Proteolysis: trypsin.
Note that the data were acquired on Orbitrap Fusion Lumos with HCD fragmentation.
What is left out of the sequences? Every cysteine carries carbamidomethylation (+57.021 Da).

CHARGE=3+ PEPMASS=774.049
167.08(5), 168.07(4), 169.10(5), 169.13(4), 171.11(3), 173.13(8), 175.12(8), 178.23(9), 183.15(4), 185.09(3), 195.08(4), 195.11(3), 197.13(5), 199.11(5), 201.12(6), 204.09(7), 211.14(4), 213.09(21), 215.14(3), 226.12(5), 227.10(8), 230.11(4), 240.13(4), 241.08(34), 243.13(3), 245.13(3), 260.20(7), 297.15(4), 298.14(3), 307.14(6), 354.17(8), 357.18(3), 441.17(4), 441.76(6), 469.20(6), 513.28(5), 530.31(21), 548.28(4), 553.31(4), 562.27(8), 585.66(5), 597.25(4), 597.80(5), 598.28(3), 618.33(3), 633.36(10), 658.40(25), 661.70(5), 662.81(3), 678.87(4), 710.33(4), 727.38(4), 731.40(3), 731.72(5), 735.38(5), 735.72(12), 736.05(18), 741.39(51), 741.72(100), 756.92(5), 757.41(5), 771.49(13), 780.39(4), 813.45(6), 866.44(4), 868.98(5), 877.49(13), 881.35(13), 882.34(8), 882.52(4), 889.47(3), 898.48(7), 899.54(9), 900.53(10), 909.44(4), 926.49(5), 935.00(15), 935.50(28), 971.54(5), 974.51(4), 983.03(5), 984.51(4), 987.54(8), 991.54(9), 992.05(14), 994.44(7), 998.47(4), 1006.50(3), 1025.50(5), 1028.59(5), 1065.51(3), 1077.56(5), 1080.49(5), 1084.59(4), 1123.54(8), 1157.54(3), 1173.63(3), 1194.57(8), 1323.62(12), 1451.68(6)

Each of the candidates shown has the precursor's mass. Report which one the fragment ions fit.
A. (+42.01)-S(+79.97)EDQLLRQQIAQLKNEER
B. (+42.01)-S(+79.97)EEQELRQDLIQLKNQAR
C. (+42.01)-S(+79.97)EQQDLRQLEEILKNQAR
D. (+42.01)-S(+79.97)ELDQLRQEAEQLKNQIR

D, sequence (+42.01)-S(+79.97)ELDQLRQEAEQLKNQIR.

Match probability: 99%
What each peak is: {"y1": 175.12, "b2-H3PO4": 241.08, "b3-H3PO4": 354.17, "int(LDQ)": 357.18, "y7-NH3^2+": 441.76, "b4-H3PO4": 469.20, "y4-NH3": 513.28, "y4": 530.31, "b9-H3PO4^2+": 562.27, "b5-H3PO4": 597.25, "y5": 658.40, "y11^2+": 678.87, "b6-H3PO4": 710.33, "prec-H3PO4^3+": 741.39, "prec-H3PO4^3+ isotope": 741.72, "y12^2+": 756.92, "y6": 771.49, "y13^2+": 813.45, "b7-H3PO4": 866.44, "y14-NH3^2+": 868.98, "y14^2+": 877.49, "y7-NH3": 882.52, "y7": 899.54, "y15-NH3^2+": 926.49, "y15^2+": 935.00, "y15^2+ isotope": 935.50, "y16-NH3^2+": 983.03, "y16^2+": 991.54, "y16^2+ isotope": 992.05, "y8": 1028.59, "b9-H3PO4": 1123.54, "b10-H3PO4": 1194.57, "b11-H3PO4": 1323.62, "b12-H3PO4": 1451.68}